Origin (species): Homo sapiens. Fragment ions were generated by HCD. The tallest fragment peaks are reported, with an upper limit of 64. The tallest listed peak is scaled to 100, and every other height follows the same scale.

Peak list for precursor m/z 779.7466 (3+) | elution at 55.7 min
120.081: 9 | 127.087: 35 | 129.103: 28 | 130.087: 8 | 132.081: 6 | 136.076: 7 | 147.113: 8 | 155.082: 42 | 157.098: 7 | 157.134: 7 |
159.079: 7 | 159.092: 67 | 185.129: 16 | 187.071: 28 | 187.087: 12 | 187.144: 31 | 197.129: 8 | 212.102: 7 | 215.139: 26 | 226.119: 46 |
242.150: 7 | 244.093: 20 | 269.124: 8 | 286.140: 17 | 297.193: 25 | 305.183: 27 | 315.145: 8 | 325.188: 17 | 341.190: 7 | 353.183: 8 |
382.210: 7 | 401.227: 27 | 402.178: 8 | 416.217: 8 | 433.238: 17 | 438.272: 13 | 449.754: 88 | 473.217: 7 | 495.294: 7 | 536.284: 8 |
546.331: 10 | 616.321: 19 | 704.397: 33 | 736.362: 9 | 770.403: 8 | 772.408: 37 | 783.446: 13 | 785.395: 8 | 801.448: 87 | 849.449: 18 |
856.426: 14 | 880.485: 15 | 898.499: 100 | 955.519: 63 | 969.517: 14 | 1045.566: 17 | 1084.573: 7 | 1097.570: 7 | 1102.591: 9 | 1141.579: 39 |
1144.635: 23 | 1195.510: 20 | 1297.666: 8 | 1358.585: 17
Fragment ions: 127.087 [GP-CO internal]; 129.103 [y1-H2O]; 130.087 [y1-NH3]; 147.113 [y1]; 155.082 [GP internal]; 157.098 [GV internal]; 157.134 [IA-CO internal]; 159.092 [immonium W]; 185.129 [IA internal]; 187.071 [GE internal]; 187.144 [TL-CO internal]; 197.129 [TL-H2O internal]; 215.139 [TL internal]; 242.150 [QI internal]; 244.093 [GEG internal]; 286.140 [VGE internal]; 305.183 [y3]; 315.145 [b3]; 353.183 [PPGT internal]; 401.227 [y8²⁺]; 402.178 [b4]; 416.217 [y4-NH3]; 433.238 [y4]; 449.754 [y9²⁺]; 473.217 [b5]; 546.331 [y5]; 704.397 [y7]; 783.446 [y8-H2O]; 785.395 [b8]; 801.448 [y8]; 856.426 [b9]; 880.485 [y9-H2O]; 898.499 [y9]; 955.519 [y10]; 969.517 [b10]; 1084.573 [y11]; 1097.570 [b12]; 1141.579 [y12]; 1297.666 [y14]
Interpretation: GAWSAQIAALAGVGEGPPGTLQGTK - 99%
Modifications: none
Molecular formula: C103H165N29O33
Precursor error: +2.4 ppm
Bond coverage: 18 of 24
Protein: FAD-dependent oxidoreductase domain-containing protein 1 (FOXRED1, Q96CU9)
Protein positions: 292-316
Protein's organism: Homo sapiens
Precursor neutral mass: 2336.218 Da